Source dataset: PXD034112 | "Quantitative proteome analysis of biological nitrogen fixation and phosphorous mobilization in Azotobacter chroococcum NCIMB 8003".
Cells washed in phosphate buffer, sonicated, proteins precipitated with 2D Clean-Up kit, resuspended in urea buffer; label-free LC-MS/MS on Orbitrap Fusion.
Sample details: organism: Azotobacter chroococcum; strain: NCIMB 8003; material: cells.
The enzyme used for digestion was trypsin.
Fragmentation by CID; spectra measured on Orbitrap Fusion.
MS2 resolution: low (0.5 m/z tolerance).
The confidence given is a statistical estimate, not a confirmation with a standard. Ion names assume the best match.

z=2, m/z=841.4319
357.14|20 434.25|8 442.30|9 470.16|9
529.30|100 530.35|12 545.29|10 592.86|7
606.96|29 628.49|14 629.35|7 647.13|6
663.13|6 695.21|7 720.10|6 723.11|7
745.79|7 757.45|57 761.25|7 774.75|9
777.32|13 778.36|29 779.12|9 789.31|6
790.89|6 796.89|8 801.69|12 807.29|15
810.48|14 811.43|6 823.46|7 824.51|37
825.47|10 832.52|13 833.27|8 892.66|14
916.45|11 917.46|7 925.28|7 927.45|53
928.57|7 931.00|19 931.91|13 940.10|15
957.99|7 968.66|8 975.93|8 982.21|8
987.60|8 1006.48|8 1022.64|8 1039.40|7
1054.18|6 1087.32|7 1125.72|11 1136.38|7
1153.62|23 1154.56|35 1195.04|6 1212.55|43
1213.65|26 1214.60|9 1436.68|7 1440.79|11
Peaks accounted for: 529.30 (y5), 628.49 (y6), 916.45 (y8), 987.60 (y9), 1212.55 (y11), 606.96 (y11^2+), 1440.79 (y13), 357.14 (b3), 470.16 (b4), 695.21 (b6), 1153.62 (b10), 1436.68 (b13), 442.30 (a4), 832.52 (parent-H2O^2+), 530.35 (y5 13C), 629.35 (y6 13C), 917.46 (y8 13C), 1213.65 (y11 13C)
Candidate: LQDLPQAC(+57.02)QVPGEAR, very strong
Molecular formula: C70H116N22O24S
Theoretical neutral mass: 1680.8254 Da
Mass error: +14.2 ppm
Share of listed intensity explained: 38%
Bond coverage: 8 of 14
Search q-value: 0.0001
Residues whose order the peaks leave open: L1-Q2, P5-Q6, C8-Q9, P11-E13, A14-R15